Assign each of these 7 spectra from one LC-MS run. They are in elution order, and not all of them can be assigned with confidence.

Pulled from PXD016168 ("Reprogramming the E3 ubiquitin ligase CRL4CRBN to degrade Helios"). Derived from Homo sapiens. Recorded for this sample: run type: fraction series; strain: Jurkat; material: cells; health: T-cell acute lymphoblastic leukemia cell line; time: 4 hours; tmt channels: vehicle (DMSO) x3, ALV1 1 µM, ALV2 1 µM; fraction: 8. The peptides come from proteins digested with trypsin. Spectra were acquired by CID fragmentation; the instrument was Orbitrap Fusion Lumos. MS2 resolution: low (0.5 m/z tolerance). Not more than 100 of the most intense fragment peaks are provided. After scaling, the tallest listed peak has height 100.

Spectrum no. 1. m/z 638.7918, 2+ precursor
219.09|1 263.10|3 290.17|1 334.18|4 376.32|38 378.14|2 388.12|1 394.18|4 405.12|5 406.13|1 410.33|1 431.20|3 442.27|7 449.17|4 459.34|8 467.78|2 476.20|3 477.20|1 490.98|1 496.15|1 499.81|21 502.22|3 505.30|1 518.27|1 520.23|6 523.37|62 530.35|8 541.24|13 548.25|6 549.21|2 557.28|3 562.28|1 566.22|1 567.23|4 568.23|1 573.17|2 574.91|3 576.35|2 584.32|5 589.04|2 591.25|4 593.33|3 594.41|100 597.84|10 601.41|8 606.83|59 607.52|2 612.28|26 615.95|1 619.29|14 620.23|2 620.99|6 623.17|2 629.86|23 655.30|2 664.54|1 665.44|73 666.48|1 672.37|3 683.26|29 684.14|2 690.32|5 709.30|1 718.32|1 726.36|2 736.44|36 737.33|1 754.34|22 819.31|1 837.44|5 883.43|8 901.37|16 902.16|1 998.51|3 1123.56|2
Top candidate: YDDMASAM(ox)K(tmt)
Estimated confidence: about even, 50%
Next best: YDDM(ox)ASAMK(tmt) - less likely, 35%; YDDMSAAM(ox)K(tmt) - less likely, 15%
Matched peaks for the first candidate: y1 (376.32), y2 (523.37), y3 (594.41), y6^2 (442.27), y7 (998.51), y7^2 (499.81), y8^2 (557.28), b3 (394.18), b6 (683.26), b7 (754.34), b8 (901.37), y3-18 (576.35), a6 (655.30), parent-18^2 (629.86), b6 isotope (684.14)

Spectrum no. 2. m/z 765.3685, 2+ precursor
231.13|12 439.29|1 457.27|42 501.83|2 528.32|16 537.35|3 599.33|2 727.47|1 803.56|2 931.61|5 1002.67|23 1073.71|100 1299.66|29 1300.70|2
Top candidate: (tmt)-STEQQQAAPEPD
Estimated confidence: highly likely, 90%
Modifications: a TMT 6/10/11-plex tag on the N-terminus; Elemental formula: C60[13C]4H101N16[15N]O26; Monoisotopic mass: 1528.7208 Da; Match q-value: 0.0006; Order taken from the database: S1-Q5, P9-E10, P11-D12
Matched peaks: y2 (231.13), y4 (457.27), y5 (528.32), y6 (599.33), y7 (727.47), b5 (803.56), b6 (931.61), b7 (1002.67), b7^2 (501.83), b8 (1073.71), b8^2 (537.35), b10 (1299.66), y4-18 (439.29), b10 isotope (1300.70)

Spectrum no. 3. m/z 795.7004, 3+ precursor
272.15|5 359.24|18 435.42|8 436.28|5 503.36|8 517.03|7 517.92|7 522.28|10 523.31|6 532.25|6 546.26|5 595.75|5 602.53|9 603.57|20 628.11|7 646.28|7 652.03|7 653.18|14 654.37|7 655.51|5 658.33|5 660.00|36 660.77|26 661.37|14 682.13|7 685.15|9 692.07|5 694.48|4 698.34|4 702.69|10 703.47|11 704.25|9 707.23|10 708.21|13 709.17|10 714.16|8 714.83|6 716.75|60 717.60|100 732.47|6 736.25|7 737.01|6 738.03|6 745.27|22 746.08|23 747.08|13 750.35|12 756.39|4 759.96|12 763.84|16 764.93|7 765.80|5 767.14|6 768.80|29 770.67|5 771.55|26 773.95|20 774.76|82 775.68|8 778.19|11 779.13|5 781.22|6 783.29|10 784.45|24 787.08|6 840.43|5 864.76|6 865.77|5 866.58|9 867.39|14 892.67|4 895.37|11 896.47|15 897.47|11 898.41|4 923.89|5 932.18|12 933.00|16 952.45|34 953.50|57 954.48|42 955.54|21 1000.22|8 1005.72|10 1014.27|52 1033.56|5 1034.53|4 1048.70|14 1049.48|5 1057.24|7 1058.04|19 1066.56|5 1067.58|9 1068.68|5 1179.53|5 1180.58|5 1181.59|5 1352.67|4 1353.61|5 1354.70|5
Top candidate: (tmt)-HSM(ox)GPGGYGDNLGGGQMYSPR with an M+2 precursor
Estimated confidence: about even, 60%
Next best: (tmt)-HSM(ox)GPGGYGDN(deam)LGGGQMYSPR with an M+1 precursor - less likely, 30%
The extra dalton could be deamidation or an isotope peak.
Matched peaks for the first candidate: y2 (272.15), y3 (359.24), y4 (522.28), y5 (653.18), y6 (781.22), y8 (895.37), y9 (952.45), y11 (1179.53), b4 (658.33), b11^2 (660.00), b12^2 (716.75), b13^2 (745.27), a6 (784.45), y5 isotope (654.37)

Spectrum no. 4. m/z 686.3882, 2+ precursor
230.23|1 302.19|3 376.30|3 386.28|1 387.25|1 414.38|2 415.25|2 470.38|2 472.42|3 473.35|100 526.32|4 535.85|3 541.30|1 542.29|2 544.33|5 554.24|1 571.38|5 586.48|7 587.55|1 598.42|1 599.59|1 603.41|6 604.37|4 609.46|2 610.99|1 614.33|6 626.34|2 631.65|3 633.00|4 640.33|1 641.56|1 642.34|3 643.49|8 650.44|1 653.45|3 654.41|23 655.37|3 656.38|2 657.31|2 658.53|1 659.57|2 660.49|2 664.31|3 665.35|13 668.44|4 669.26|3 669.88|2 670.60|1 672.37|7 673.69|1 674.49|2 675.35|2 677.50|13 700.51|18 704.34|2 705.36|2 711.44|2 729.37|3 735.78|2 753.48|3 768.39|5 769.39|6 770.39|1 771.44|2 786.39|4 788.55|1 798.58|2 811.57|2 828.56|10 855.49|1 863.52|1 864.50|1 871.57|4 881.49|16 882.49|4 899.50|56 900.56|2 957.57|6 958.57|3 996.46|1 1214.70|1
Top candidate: TEALEQGGLPK(tmt)
Estimated confidence: almost certain, 99%
Modifications: a TMT 6/10/11-plex tag on K11; Elemental formula: C57[13C]4H103N14[15N]O20; Monoisotopic mass: 1370.7608 Da; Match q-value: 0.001; Order taken from the database: T1-E2
Matched peaks: y1 (376.30), y2 (473.35), y3 (586.48), y4 (643.49), y5 (700.51), y6 (828.56), y7 (957.57), y8^2 (535.85), y9^2 (571.38), b3 (302.19), b5 (544.33), b6 (672.37), b7 (729.37), b8 (786.39), b9 (899.50), y6-17 (811.57), b5-18 (526.32), b6-18 (654.41), b8-18 (768.39), b8-17 (769.39), b9-18 (881.49), a9 (871.57), parent-18^2 (677.50), y3 isotope (587.55), b8-17 isotope (770.39), b9 isotope (900.56), y7 isotope (958.57)

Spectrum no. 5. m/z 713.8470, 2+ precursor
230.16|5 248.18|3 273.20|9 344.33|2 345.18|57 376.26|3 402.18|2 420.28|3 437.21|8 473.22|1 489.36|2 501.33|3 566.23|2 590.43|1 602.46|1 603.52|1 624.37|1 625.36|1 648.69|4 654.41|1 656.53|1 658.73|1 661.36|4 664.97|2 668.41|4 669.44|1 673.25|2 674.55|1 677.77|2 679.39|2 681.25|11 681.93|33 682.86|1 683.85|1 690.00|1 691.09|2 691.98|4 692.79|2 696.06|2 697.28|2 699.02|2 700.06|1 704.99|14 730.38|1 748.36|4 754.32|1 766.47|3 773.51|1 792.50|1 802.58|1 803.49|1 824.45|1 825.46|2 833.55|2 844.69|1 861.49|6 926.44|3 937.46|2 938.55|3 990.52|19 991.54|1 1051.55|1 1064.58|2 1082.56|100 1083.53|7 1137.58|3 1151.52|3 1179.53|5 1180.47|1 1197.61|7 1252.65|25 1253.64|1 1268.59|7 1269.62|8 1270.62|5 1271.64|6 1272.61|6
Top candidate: (tmt)-N(deam)GVC(cam)SLEFDR
Estimated confidence: almost certain, 99%
Modifications: a TMT 6/10/11-plex tag on the N-terminus, deamidation on N1 and carbamidomethylation on C4; Elemental formula: C57[13C]4H96N15[15N]O21S; Monoisotopic mass: 1425.6761 Da; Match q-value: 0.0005; Order taken from the database: G2-V3, S5-L6
Matched peaks: y3 (437.21), y6 (766.47), y7 (926.44), y9 (1082.56), b1 (345.18), b3 (501.33), b6 (861.49), b7 (990.52), b8 (1137.58), b9 (1252.65), y2-17 (273.20), y3-17 (420.28), parent-18^2 (704.99), b7 isotope (991.54), y9 isotope (1083.53), b9 isotope (1253.64)

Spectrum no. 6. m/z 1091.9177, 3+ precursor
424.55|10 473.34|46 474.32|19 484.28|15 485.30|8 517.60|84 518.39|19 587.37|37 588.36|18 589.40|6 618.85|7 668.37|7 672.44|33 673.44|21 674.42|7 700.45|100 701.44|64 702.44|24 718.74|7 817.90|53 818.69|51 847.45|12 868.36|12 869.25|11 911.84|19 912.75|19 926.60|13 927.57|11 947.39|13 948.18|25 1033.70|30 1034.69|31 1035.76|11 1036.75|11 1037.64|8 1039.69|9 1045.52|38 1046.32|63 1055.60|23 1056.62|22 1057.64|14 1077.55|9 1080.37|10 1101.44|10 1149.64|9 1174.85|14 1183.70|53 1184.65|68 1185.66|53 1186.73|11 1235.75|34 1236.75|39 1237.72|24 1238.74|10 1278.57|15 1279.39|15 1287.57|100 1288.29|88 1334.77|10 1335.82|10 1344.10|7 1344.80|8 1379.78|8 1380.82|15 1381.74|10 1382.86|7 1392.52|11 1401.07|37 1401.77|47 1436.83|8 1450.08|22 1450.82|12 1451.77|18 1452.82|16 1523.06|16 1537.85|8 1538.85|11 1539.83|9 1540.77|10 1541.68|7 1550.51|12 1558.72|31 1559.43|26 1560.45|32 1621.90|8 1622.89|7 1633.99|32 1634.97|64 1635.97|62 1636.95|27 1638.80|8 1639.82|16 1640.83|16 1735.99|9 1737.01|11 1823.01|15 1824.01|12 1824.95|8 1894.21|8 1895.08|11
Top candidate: (tmt)-AGDNIPEEQPVASTPTTVSDGEN(deam)K(tmt)K(tmt) with an M+1 precursor
Estimated confidence: highly likely, 90%
Modifications: a TMT 6/10/11-plex tag on the N-terminus, deamidation on N23, a TMT 6/10/11-plex tag on K24 and a TMT 6/10/11-plex tag on K25; Elemental formula: C131[13C]12H233N32[15N]3O51; Monoisotopic mass: 3271.7028 Da; Order taken from the database: A1-D3, P6-E7, P10-V11, S13-T14, P15-T16, G21-K25
Matched peaks: y5 (1034.69), y6 (1149.64), y7 (1236.75), y7^2 (618.85), y8 (1335.82), y8^2 (668.37), y9 (1436.83), y11 (1634.97), y13 (1823.01), y14 (1894.21), y16^2 (1045.52), y20^2 (1287.57), y21^2 (1344.10), y22^2 (1401.07), b3 (473.34), b4 (587.37), b5 (700.45), b7 (926.60), b8 (1055.60), b9 (1183.70), b11 (1379.78), b12 (1450.82), b14 (1638.80), y21-18^2 (1334.77), b14-17 (1621.90), a5 (672.44), b15^2 or y12^2 (868.36), b13 or y10 (1537.85), y12 or b15 (1735.99), b3 isotope (474.32), b4 isotope (588.36), y5 isotope (1035.76), y7 isotope (1237.72), b14-17 isotope (1622.89), y11 isotope (1635.97), y13 isotope (1824.01), y14 isotope (1895.08)

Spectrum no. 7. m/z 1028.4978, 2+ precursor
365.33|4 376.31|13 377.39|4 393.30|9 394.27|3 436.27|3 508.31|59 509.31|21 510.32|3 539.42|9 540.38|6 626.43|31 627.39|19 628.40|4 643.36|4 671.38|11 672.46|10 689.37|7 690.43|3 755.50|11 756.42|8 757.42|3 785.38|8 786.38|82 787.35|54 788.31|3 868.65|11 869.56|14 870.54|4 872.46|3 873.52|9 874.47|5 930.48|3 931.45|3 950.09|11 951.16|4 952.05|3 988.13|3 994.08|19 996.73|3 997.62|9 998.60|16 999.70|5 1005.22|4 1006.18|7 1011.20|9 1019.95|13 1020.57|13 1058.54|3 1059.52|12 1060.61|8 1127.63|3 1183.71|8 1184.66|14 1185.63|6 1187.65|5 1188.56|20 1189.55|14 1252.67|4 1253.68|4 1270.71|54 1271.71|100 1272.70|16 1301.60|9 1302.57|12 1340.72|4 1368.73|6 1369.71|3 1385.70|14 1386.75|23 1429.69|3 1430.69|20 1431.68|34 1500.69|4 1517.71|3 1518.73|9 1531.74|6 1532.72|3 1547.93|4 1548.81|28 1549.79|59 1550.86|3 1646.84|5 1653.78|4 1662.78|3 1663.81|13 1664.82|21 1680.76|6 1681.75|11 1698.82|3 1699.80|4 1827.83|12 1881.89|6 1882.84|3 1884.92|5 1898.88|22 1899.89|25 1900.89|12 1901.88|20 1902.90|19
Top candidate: (tmt)-YDYN(deam)SGEELESYK(tmt)
Estimated confidence: almost certain, 98%
Modifications: a TMT 6/10/11-plex tag on the N-terminus, deamidation on N4 and a TMT 6/10/11-plex tag on K13; Elemental formula: C86[13C]8H136N16[15N]2O33; Monoisotopic mass: 2054.9726 Da; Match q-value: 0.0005; Order taken from the database: none
Matched peaks: y1 (376.31), y2 (539.42), y3 (626.43), y4 (755.50), y5 (868.65), y6 (997.62), y8 (1183.71), y9 (1270.71), y10 (1385.70), y11 (1548.81), y12 (1663.81), b1 (393.30), b2 (508.31), b3 (671.38), b4 (786.38), b5 (873.52), b6 (930.48), b7 (1059.52), b8 (1188.56), b9 (1301.60), b10 (1430.69), b11 (1517.71), b12 (1680.76), y9-18 (1252.67), y9-17 (1253.68), y10-17 (1368.73), y11-17 (1531.74), y12-17 (1646.84), b11-17 (1500.69), b12-18 (1662.78), a1 (365.33), a3 (643.36), y1 isotope (377.39), b1 isotope (394.27), b2 isotope (509.31), b4 isotope (787.35), b5 isotope (874.47), b7 isotope (1060.61), b8 isotope (1189.55), y10-17 isotope (1369.71), y11-17 isotope (1532.72)